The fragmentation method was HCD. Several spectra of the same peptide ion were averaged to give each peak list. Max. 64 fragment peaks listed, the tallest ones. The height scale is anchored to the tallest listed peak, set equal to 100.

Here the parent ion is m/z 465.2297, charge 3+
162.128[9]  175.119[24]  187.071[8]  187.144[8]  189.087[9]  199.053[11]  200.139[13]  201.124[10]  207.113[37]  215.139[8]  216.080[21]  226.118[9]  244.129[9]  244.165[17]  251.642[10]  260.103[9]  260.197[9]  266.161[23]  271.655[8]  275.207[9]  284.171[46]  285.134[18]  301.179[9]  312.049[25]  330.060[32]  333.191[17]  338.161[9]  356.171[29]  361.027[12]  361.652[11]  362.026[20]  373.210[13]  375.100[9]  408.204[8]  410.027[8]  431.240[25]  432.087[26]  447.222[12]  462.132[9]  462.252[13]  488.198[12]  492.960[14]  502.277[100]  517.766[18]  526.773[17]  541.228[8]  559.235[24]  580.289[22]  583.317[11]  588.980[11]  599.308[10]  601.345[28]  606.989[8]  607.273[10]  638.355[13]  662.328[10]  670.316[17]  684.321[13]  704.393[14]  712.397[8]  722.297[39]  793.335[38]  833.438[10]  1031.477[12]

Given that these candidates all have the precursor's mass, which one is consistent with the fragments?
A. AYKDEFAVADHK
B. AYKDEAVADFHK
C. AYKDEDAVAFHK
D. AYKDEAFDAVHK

Choose C, AYKDEDAVAFHK.

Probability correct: 0.99
Ions assigned: 502.277 [y4], 284.171 [y2], 722.297 [b6], 793.335 [b7], 207.113 [a2], 356.171 [internal AFH], 601.345 [y5], 431.240 [y3], 266.161 [y2-H2O], 580.289 [y10^2], 1031.477 [y9], 488.198 [internal KDED], 361.652 [b6^2], 607.273 [b5], 251.642 [y4^2], 301.179 [y5^2]